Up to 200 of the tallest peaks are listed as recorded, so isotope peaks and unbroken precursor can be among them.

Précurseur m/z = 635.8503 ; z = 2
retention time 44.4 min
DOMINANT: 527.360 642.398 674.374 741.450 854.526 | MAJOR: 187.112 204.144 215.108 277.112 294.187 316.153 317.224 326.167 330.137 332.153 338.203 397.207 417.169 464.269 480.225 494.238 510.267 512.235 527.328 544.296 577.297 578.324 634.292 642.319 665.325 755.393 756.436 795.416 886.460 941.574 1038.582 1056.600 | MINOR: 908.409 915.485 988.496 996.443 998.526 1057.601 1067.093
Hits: {"DVDSIVDPIIGK": "99%"}
Mods: none
Bonds covered: 9 of 11
Observed mass: 1269.686 Da
Peak annotations: 741.450: y7, 527.360: y5, 642.398: y6, 854.526: y8, 330.137: b3, 1056.600: y10, 215.108: b2, 187.112: a2, 512.235: b5-H2O, 317.224: y3, 941.574: y9, 417.169: b4, 204.144: y2, 578.324: y11++, 316.153: DSI internal, 1038.582: y10-H2O, 1057.601: y10 isotope

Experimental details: Species in the dataset: Arabidopsis thaliana and Zea mays. The enzyme used for digestion was trypsin. Instrument of acquisition: TripleTOF 5600.